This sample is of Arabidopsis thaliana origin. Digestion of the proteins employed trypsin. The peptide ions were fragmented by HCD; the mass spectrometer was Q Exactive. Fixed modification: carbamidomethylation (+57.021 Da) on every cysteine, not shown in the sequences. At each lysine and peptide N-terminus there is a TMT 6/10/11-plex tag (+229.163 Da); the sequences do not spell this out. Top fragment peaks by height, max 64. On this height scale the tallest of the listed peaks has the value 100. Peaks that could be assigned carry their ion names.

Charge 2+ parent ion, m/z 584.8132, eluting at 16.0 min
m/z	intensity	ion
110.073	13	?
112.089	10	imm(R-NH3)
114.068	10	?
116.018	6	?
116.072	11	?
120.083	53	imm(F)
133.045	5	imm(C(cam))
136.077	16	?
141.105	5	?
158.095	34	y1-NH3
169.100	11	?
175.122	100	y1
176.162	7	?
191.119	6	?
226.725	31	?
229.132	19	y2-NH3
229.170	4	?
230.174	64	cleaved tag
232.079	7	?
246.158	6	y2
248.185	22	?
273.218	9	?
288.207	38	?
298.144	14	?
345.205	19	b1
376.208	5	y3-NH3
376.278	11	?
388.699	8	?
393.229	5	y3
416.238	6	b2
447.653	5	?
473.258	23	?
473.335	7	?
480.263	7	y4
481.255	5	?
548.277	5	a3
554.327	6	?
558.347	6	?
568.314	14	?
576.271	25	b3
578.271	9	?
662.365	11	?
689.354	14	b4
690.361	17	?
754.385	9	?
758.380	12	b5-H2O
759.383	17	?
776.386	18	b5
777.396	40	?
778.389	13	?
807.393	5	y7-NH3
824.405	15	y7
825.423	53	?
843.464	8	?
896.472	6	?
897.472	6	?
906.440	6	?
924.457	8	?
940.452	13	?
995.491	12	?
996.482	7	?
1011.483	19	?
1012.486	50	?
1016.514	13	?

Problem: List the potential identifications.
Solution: DACLSFAR (confidence 99%)

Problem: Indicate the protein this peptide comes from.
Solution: RanBP2-type domain-containing protein (At1g48570, A0A178W414), residues 96 to 103; the same sequence is also encoded elsewhere (other genes: 2).